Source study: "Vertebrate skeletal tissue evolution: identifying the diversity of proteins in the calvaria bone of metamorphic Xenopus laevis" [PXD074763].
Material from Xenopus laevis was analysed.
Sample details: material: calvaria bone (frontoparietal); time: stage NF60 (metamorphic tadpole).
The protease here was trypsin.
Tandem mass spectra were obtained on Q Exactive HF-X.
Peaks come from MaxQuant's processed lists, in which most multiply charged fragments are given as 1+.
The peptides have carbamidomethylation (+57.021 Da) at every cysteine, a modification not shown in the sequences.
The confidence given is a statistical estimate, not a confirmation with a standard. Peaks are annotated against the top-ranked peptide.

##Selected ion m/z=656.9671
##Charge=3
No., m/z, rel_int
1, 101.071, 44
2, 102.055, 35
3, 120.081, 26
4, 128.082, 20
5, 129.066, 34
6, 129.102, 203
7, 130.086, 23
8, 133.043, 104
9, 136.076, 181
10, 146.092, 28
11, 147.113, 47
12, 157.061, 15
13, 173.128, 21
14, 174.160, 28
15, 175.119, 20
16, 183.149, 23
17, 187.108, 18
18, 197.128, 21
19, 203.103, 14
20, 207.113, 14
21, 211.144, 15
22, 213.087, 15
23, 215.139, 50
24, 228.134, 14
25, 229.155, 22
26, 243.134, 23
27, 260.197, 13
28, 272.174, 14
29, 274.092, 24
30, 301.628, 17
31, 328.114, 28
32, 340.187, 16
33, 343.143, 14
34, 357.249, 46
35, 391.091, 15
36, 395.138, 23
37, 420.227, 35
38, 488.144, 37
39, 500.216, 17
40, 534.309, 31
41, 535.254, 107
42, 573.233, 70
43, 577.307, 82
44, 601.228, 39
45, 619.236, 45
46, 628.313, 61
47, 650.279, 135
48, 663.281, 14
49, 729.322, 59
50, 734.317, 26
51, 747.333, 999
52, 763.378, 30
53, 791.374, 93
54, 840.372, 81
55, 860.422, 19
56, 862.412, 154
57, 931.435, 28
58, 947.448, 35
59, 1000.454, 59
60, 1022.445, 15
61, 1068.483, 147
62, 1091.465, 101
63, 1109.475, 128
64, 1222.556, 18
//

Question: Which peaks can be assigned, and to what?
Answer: 147.11 is y(1) +K; 260.20 is y(2) +L; 420.23 is y(3) +C; 535.25 is y(4) +D; 650.28 is y(5) +N(+0.98); 747.33 is y(6) +P; 860.42 is y(7) +L; 947.45 is y(8) +S; 628.31 is b(5); 791.37 is b(6) +Y; 862.41 is b(7) +A; 1022.45 is b(8) +C; 1109.48 is b(9) +S; 1222.56 is b(10) +L; 129.10 is y(1)-H2O; 130.09 is y(1)-NH3; 729.32 is y(6)-H2O; 1091.47 is b(9)-H2O; 763.38 is a(6); 183.15 is PL-CO internal; 211.14 is PL internal; 213.09 is PN(+0.98) internal; 215.14 is LE-CO internal; 243.13 is LE internal; 328.11 is PN(+0.98)D internal; 340.19 is PLE internal; 391.09 is N(+0.98)DC internal; 395.14 is CYA internal; 488.14 is PN(+0.98)DC internal; 500.22 is PLEC internal; 601.23 is PN(+0.98)DCL internal; 663.28 is PLECY internal; 734.32 is PLECYA internal; 102.06 is immonium E; 133.04 is immonium C(cam); 136.08 is immonium Y

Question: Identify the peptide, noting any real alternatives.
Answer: KPLECYACSLPN(+0.98)DCLK (99%)